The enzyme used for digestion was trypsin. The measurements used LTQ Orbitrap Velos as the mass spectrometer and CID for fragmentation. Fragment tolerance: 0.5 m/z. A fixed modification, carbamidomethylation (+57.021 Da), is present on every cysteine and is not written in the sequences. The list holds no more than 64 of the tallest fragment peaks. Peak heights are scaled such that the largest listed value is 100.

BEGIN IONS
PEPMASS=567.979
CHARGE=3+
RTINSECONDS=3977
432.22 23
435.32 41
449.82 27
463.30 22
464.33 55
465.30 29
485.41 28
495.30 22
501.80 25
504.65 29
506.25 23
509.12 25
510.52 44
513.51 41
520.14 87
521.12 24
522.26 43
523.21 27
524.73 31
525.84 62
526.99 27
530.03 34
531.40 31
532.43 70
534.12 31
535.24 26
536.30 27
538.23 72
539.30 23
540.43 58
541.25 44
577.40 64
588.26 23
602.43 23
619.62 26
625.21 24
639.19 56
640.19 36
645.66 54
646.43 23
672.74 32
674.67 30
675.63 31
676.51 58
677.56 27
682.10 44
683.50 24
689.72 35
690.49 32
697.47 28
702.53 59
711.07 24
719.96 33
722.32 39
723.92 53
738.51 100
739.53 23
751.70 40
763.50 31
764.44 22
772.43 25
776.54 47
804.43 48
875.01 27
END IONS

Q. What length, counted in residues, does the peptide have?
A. 15 residues.

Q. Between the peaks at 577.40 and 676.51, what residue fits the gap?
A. A residue mass of 99.07, that of valine (V), matches the observed gap of 99.11.

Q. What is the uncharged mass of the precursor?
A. First m/z − 1.00728, then × 3: 1700.915 Da.

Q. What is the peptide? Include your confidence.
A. SR(+6.02)SQGCSEQVLTVLK(+4.03) - 99%

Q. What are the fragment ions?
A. 449.82 [b8(2+)], 464.33 [y4], 522.26 [b5], 577.40 [y5], 619.62 [y11(2+) or b11(2+)], 676.51 [y6], 677.56 [y6 M+1], 683.50 [y12(2+)], 719.96 [b13(2+)], 776.54 [b14(2+)]

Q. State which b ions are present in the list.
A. b5, b8, b13 and b14.

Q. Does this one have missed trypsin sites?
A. Zero.

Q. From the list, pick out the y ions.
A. y4, y5, y6 and y12.

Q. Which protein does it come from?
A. DNA-dependent protein kinase catalytic subunit (PRKDC, P78527), residues 3288 to 3302.